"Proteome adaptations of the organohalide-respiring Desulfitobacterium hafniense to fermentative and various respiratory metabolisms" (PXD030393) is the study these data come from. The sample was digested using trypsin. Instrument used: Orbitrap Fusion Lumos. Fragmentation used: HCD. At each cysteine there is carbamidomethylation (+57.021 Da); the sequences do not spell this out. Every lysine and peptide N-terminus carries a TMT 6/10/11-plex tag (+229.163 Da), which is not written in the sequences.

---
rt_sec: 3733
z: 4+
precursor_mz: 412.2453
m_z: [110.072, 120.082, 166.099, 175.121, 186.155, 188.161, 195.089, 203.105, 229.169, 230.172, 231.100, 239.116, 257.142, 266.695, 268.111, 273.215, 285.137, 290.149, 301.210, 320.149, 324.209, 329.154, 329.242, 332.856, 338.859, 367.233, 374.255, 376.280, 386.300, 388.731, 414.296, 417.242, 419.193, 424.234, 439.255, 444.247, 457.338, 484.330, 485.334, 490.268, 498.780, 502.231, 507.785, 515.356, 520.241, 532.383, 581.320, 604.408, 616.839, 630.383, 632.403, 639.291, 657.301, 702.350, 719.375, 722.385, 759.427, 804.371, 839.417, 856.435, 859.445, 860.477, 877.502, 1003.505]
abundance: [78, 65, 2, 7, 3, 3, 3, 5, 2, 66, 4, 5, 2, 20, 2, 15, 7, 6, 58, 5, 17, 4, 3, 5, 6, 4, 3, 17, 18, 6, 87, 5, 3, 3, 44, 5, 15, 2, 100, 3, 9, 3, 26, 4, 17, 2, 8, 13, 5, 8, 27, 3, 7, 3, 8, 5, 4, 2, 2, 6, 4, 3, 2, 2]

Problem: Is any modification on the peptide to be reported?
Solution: No, there is none to report.

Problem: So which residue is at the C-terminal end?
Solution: Lysine, symbol K.

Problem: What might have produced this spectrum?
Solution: ALAFHTEDRK [99%]

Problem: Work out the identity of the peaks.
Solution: {"110.07": "immonium H", "120.08": "immonium F", "203.11": "TE-CO internal", "230.17": "intact tag", "231.10": "TE internal", "239.12": "HT internal", "257.14": "FH-CO internal", "266.70": "y2^2+", "273.22": "a1", "285.14": "FH internal", "301.21": "b1", "324.21": "y3^2+", "338.86": "y6^3+", "376.28": "y1", "386.30": "a2", "388.73": "y4^2+", "414.30": "b2", "424.23": "b9^3+", "439.26": "y5^2+", "457.34": "a3", "485.33": "b3", "498.78": "y6-H2O^2+", "502.23": "TEDR internal", "507.79": "y6^2+", "515.36": "y2-NH3", "532.38": "y2", "581.32": "y7^2+", "604.41": "a4", "616.84": "y8^2+", "630.38": "y3-NH3", "632.40": "b4", "759.43": "y4-NH3", "860.48": "y5-NH3", "877.50": "y5"}